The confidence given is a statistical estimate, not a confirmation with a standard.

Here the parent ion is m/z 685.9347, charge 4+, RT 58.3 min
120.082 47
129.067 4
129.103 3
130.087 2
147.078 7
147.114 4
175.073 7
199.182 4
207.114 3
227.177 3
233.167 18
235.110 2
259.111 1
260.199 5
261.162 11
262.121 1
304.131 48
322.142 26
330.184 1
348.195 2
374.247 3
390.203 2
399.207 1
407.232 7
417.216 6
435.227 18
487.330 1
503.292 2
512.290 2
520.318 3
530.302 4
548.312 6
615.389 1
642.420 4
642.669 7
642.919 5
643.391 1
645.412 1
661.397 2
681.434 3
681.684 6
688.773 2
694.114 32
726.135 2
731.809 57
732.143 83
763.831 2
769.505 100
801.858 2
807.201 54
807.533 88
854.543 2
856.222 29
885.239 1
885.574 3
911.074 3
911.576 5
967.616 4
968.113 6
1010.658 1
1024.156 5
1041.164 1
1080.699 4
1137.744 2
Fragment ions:
  147.11 y1 +K
  260.20 y2 +L
  487.33 y4 +NI
  615.39 y5 +Q
  694.11 y17(3+)
  731.81 y18(3+) +L
  769.51 y19(3+) +I
  807.20 y20(3+) +L
  856.22 y21(3+) +F
  642.42 y21(4+)
  885.24 y22(3+) +S
  175.07 b2 +SS
  322.14 b3 +F
  435.23 b4 +L
  548.31 b5 +I
  661.40 b6 +L
  129.10 y1-H2O
  130.09 y1-NH3
  304.13 b3-H2O
  417.22 b4-H2O
  530.30 b5-H2O
  643.39 b6-H2O
  147.08 a2
  407.23 a4
  520.32 a5
  681.43 prec-H2O(4+)
  681.68 prec-NH3(4+)
  199.18 int LI-CO
  207.11 int SF-CO
  227.18 int LI
  233.17 int FL-CO
  235.11 int SF
  261.16 int FL
  330.18 int SFL-H2O
  348.20 int SFL
  374.25 int FLI
  120.08 Imm-F
  642.67 y21(4+) 13C
  642.92 y21(4+) 13C2
  732.14 y18(3+) 13C
  807.53 y20(3+) 13C
  885.57 y22(3+) 13C
Peptide: SSFLILPFQRITRLKLLVQNILK - 90%
Formula: C130H222N34O30
Calculated mass: 2739.6891 Da
Share of listed intensity explained: 93%
Bonds covered: 10 of 22
Residues whose order the peaks leave open: P7-V18, N20-I21

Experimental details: The origin of the sample is Homo sapiens. The technique used to fragment the peptides was HCD.